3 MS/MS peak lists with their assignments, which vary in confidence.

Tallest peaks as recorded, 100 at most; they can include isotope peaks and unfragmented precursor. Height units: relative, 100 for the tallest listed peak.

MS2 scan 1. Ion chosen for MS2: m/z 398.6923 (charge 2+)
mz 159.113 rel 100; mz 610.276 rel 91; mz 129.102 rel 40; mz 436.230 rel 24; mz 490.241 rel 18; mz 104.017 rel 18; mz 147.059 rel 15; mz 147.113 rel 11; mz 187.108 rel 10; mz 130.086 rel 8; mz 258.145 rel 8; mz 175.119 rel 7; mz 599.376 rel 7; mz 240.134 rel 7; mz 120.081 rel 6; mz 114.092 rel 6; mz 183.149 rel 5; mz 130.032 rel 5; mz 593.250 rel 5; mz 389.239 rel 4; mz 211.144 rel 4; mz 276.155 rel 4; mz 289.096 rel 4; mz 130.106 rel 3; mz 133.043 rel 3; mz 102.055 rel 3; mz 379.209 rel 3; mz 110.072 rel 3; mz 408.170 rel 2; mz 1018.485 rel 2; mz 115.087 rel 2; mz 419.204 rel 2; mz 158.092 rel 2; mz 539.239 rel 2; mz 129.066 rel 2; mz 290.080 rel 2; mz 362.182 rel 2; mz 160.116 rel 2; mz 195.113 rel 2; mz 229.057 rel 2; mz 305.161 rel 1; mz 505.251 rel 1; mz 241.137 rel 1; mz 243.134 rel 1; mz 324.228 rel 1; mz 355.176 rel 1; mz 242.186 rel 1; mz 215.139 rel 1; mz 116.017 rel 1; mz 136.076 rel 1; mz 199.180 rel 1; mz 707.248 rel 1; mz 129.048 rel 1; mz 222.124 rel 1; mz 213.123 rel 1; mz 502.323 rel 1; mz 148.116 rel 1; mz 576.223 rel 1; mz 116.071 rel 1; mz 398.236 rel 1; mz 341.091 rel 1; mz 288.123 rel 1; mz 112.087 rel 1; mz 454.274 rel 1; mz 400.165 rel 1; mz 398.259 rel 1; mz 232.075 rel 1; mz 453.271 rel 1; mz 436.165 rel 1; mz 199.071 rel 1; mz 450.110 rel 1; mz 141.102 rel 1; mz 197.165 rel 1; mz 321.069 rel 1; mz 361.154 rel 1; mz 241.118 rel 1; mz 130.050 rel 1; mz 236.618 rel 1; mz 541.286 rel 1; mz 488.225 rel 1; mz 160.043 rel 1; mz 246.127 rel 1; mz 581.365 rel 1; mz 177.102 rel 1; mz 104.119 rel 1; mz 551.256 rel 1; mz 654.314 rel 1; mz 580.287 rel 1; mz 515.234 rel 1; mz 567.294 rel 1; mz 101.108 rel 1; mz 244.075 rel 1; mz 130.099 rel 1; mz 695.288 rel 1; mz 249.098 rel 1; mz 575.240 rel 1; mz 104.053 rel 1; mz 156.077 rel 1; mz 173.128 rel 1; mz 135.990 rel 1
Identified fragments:
y(1): 175.119
y(3): 379.209
y(4): 436.230
y(5): 610.276
y(6)²⁺: 355.176
b(2): 187.108
b(3): 361.154
y(1)-NH3: 158.092
y(2)-NH3: 305.161
y(3)-NH3: 362.182
y(4)-NH3: 419.204
y(5)-NH3: 593.250
a(2): 159.113
int. C[Propionamide]G: 232.075
int. C[Propionamide]GG: 289.096
int. C[Propionamide]GGF: 436.165
R-NH3 immonium: 112.087
F immonium: 120.081
a(2) M+1: 160.116
Possible peptides: {"SVC[Propionamide]GGFR": "medium"}

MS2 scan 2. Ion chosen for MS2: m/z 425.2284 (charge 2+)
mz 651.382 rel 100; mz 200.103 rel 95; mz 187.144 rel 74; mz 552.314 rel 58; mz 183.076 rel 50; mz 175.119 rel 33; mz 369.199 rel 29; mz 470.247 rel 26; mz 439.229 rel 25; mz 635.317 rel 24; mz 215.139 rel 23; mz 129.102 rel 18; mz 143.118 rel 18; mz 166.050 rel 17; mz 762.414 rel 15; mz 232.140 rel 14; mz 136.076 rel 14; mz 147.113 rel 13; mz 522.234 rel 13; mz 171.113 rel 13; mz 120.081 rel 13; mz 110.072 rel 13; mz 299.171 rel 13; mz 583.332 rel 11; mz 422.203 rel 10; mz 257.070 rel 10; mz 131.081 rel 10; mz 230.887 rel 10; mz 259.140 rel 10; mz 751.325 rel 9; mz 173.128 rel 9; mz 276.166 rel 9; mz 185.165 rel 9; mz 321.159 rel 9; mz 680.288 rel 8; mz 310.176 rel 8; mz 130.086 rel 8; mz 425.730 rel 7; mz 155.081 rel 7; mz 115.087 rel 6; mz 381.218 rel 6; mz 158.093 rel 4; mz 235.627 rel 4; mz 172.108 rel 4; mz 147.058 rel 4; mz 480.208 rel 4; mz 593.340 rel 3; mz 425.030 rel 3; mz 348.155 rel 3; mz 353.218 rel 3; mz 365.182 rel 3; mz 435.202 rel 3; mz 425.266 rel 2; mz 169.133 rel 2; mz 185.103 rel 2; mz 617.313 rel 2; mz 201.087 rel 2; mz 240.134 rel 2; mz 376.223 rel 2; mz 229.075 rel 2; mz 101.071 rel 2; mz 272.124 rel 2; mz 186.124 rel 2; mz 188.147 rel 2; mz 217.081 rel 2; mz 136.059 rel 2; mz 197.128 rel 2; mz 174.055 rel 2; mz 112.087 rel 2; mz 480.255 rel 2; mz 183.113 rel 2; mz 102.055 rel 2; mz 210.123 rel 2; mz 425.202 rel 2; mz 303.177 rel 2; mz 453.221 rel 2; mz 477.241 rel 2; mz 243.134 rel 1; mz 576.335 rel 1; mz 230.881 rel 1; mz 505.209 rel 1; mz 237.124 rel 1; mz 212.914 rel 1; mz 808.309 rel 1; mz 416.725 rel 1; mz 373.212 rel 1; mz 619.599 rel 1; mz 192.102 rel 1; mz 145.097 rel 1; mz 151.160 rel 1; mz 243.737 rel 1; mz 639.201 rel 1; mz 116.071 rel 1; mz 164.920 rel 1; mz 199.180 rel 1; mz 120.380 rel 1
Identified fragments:
y(1): 147.113
y(2): 321.159
y(3): 435.202
y(4): 522.234
y(5): 635.317
b(2): 215.139
y(1)-H2O: 129.102
y(1)-NH3: 130.086
y(4)-NH3: 505.209
y(5)-H2O: 617.313
b(2)-H2O: 197.128
a(2): 187.144
a(2) M+1: 188.147
Possible peptides: {"TLLSNC[Propionamide]K": "medium"}

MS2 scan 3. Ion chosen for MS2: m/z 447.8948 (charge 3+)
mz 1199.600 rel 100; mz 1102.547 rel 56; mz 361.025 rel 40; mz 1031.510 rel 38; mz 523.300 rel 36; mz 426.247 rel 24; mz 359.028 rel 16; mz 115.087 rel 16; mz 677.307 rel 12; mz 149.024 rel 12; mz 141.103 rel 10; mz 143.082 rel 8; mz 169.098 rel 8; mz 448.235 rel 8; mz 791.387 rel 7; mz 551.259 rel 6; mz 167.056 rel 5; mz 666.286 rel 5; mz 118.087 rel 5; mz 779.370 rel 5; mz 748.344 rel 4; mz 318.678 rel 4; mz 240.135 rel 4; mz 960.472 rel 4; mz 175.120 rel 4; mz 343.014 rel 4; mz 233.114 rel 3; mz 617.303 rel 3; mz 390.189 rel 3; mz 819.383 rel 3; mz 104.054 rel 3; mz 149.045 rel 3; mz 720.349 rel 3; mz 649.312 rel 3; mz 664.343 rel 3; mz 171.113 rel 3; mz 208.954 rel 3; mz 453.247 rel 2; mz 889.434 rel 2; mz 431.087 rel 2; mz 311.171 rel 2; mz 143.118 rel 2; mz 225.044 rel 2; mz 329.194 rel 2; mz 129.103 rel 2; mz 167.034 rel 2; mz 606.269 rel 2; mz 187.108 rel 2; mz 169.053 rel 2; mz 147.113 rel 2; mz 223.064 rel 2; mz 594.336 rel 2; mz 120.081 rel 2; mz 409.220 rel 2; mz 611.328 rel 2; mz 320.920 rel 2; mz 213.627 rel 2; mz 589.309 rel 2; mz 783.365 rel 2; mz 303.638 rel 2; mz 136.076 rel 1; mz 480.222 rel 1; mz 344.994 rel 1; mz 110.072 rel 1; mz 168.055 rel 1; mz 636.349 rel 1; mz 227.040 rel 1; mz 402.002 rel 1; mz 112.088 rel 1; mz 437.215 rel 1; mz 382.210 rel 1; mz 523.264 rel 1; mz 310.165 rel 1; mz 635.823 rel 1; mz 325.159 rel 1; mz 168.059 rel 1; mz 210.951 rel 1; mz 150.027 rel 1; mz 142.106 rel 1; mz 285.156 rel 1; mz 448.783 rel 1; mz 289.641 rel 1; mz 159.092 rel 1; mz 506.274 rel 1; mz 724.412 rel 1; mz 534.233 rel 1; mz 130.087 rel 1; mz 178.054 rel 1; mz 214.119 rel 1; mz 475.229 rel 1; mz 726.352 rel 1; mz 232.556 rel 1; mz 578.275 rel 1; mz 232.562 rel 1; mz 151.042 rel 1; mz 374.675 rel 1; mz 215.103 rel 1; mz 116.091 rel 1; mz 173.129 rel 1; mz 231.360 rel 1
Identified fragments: nothing assigned
Possible peptides: no peptide assigned

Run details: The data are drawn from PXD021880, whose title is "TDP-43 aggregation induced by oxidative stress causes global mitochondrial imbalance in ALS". Derived from Mus musculus. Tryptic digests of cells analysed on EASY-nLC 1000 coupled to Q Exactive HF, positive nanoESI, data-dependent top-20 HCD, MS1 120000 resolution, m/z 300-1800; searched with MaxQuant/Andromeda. Digestion was done with trypsin. Analysis was carried out on Q Exactive HF. Peaks come from MaxQuant's processed lists, in which most multiply charged fragments are given as 1+.